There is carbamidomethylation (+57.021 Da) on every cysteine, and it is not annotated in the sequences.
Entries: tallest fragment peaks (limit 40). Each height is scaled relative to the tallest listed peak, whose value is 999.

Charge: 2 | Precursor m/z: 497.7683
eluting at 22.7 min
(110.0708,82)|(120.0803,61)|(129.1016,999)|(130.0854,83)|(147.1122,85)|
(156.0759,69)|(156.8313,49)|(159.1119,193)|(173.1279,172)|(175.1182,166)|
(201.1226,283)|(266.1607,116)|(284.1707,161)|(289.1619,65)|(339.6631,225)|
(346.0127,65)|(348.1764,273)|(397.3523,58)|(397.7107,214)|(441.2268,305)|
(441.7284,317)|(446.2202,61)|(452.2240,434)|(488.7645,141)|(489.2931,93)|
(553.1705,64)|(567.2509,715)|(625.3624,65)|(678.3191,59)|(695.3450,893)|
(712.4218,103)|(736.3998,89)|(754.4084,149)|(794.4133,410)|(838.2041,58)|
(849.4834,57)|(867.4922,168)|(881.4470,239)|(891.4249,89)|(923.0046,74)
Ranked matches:
1. LSVKDYNR: near certain
Chemical formula: C43H71N13O14
Precursor error: -2.3 ppm
Intensity explained: 61%
Protein match: Uncharacterized protein (Fjoh_3583, A5FDW6)
Protein positions: 29-36
Assigned peaks: y5 695.3450; y4 567.2509; y3 452.2240; y6 794.4133; y7(2+) 13C 441.7284; y7(2+) 441.2268; b2 201.1226; y5(2+) 348.1764; y7 881.4470; y5-17(2+) 339.6631; y6(2+) 397.7107; a2 173.1279; y1 175.1182; prec-18(2+) 488.7645; y2 289.1619; y5-17 678.3191
Further peaks fit a co-eluting peptide: KIEIIDHK (2+, m/z 498.30): y1 147.1122; y2 284.1707; y5 625.3624; b6 712.4218; y6 754.4084; b7 849.4834; y7 867.4922

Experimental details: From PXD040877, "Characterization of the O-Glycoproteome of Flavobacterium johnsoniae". The sample was obtained from Flavobacterium johnsoniae UW101. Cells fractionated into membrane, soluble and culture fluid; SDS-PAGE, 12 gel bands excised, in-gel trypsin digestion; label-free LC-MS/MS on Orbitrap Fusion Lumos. The sample: strain: UW101; extract: SDS-PAGE gel bands, trypsin digest. The protease used was trypsin. Acquired on Orbitrap Fusion Lumos.